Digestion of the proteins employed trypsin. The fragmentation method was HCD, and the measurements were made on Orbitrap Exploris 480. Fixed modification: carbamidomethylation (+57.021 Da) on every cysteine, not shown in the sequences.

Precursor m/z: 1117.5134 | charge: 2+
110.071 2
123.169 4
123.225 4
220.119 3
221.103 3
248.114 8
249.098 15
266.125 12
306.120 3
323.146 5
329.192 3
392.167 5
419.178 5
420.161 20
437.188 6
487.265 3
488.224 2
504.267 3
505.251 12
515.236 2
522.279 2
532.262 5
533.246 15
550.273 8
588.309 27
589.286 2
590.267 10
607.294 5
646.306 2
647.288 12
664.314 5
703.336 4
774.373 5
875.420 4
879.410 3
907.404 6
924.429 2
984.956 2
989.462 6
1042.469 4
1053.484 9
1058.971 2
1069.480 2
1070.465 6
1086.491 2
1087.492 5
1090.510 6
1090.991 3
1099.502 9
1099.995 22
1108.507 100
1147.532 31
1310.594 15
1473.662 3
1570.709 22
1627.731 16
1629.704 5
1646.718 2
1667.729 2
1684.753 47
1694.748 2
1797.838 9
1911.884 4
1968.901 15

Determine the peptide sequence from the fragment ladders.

The precursor ion at m/z 1117.5134 carries charge 2+, so its neutral mass is 2233.012 Da.

In the y series, reading runs from the C-terminus and begins at water plus a proton (19.018):
y 329.192: +310.174 = a gap, left open
y 487.265: +158.073 = a gap (could be A + S, or G + T, in either order)
y 588.309: +101.044 = T
y 703.336: +115.027 = D
y 774.373: +71.037 = A
y 875.420: +101.047 = T
y 989.462: +114.042 = N
y 1090.510: +101.048 = T
y 1147.532: +57.022 = G
y 1310.594: +163.062 = Y
y 1473.662: +163.068 = Y
y 1570.709: +97.047 = P
y 1627.731: +57.022 = G
y 1684.753: +57.022 = G
y 1797.838: +113.085 = L/I
y 1911.884: +114.046 = N
y 1968.901: +57.017 = G
Mass difference, last y ion to MH+: 265.12 = a gap (could be H + Q, in either order)

b ladder (N-terminus first), start = proton (1.007):
b2 266.125: +265.118 = a gap (could be H + Q, in either order)
b3 323.146: +57.021 = G
b4 437.188: +114.042 = N
b5 550.273: +113.085 = L/I
b6 607.294: +57.021 = G
b7 664.314: +57.020 = G
b9 924.429: +260.115 = a gap (could be L/I + M(+15.99), or P + Y, in either order)
b10 1087.492: +163.063 = Y
b 1646.718: +559.226 = a gap, left open

Combined: {265.118}GNLGGPYYGTNTADT{158.073}{310.174}. These steps give only the mass of each gap. Any L could be I.

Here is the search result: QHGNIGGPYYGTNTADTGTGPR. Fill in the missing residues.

QH accounts for the 265.118 gap (calc. 265.117).
GT accounts for the 158.073 gap (calc. 158.069).
GPR accounts for the 310.174 gap (calc. 310.175).
Peptide mass: 2233.015 Da (calculated).

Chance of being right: 0.99
Identified fragments: immonium H at 110.07; b2-H2O at 248.11; b2-NH3 at 249.10; b2 at 266.13; b3-NH3 at 306.12; b3 at 323.15; y3 at 329.19; b4-H2O at 419.18; b4-NH3 at 420.16; b4 at 437.19; y5 at 487.27; a5 at 522.28; b5-H2O at 532.26; b5-NH3 at 533.25; b5 at 550.27; y6 at 588.31; b6-H2O at 589.29; b6-NH3 at 590.27; b6 at 607.29; b7-H2O at 646.31; b7-NH3 at 647.29; b7 at 664.31; y7 at 703.34; y8 at 774.37; y9 at 875.42; b9-NH3 at 907.40; b9 at 924.43; y20++ at 984.96; y10 at 989.46; y21++ at 1053.48; b10-H2O at 1069.48; b10-NH3 at 1070.47; b10 at 1087.49; y11 at 1090.51; precursor-H2O++ at 1108.51; y12 at 1147.53; y13 at 1310.59; y14 at 1473.66; y15 at 1570.71; y16 at 1627.73; b16-NH3 at 1629.70; b16 at 1646.72; y17-NH3 at 1667.73; y17 at 1684.75; y18 at 1797.84; y19 at 1911.88; y20 at 1968.90